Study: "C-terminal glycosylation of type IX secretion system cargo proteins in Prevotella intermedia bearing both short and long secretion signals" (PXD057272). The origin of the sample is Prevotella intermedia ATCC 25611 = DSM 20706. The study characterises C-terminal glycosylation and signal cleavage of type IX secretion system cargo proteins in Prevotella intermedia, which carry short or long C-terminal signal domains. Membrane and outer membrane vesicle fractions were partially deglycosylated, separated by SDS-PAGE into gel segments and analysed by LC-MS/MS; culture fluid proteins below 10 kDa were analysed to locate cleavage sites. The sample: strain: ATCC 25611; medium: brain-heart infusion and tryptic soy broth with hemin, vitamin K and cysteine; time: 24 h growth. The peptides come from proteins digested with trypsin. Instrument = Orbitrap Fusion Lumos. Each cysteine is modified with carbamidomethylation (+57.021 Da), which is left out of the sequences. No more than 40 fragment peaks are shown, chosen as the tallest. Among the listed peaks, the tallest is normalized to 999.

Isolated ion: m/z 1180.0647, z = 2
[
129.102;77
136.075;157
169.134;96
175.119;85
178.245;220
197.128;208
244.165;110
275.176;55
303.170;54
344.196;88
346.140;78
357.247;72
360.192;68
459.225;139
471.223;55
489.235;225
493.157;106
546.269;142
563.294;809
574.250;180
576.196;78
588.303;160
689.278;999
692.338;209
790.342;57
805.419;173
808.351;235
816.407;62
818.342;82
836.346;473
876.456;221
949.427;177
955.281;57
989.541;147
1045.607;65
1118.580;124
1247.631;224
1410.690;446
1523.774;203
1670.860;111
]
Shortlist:
- [+26.0157]-IGFDDDFIYEEIALEPQYR [90%]
Modified residues: an acetaldehyde adduct on the N-terminus
Monoisotopic mass: 2358.1056 Da
Backbone bonds with an ion: 15 of 18
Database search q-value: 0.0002
What each peak is:
b6	689.278
y4	563.294
b7	836.346
y11	1410.690
a7	808.351
y10	1247.631
y7	876.456
y5	692.338
b2	197.128
y12	1523.774
b5	574.250
b8	949.427
y6	805.419
imm Y	136.075
y8	989.541
y4-NH3	546.269
b4	459.225
y9	1118.580
FDDD internal	493.157
a2	169.134
b3	344.196
y1	175.119
b7-H2O	818.342